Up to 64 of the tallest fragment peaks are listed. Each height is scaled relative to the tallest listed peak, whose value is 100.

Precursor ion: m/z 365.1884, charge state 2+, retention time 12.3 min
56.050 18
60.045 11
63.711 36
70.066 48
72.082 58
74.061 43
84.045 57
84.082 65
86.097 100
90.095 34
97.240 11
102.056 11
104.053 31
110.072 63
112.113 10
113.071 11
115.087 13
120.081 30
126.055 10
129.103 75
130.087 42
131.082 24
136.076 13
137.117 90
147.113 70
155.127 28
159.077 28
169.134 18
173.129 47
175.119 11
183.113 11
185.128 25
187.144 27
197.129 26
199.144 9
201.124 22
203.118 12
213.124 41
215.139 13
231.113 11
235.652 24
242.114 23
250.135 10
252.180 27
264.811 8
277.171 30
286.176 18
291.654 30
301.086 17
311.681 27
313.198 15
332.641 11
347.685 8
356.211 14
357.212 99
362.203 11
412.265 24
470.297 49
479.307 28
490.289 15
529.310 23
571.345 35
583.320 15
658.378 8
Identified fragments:
147.113 → y1
362.203 → y4
250.135 → y5^2+
231.113 → b2
129.103 → y1-H2O
130.087 → y1-NH3
201.124 → y2-NH3
203.118 → a2
60.045 → immonium S
84.082 → immonium K-NH3
110.072 → immonium H
120.081 → immonium F
Putative peptide: (+26)-FGHGSAK
Probability: 25%
Could also be: none found

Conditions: The analysed material came from Drosophila melanogaster. Proteolysis was carried out with trypsin. Instrument = Q Exactive Plus; fragmentation = HCD.